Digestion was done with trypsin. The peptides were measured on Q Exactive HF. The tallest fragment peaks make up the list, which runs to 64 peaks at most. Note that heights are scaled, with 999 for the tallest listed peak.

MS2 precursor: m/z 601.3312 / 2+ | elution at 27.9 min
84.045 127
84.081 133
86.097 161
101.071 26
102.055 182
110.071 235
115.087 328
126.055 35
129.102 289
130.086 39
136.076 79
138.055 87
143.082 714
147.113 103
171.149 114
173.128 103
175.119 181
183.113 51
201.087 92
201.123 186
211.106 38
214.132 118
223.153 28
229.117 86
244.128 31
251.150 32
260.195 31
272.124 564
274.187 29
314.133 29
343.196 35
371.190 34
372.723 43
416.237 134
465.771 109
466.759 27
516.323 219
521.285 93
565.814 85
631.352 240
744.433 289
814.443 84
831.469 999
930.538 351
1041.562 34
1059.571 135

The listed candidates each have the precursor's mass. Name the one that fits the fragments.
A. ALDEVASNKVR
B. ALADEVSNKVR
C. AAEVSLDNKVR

Option: C; peptide: AAEVSLDNKVR.

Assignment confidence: almost certain
Ions assigned:
- Imm-E-H2O, 84.045
- Imm-K-NH3, 84.081
- Imm-L/I, 86.097
- Imm-E, 102.055
- a2, 115.087
- b2, 143.082
- internal SL-CO, 173.128
- y1, 175.119
- internal SL-H2O, 183.113
- internal AE, 201.087
- internal SL, 201.123
- internal EV-H2O, 211.106
- internal EV, 229.117
- a3, 244.128
- b3, 272.124
- y2, 274.187
- a4, 343.196
- b4, 371.190
- y6 2+, 372.723
- y7 2+, 416.237
- y8 2+, 465.771
- y4, 516.323
- y9-H2O 2+, 521.285
- y10 2+, 565.814
- y5, 631.352
- y6, 744.433
- y7-NH3, 814.443
- y7, 831.469
- y8, 930.538
- y9-H2O, 1041.562
- y9, 1059.571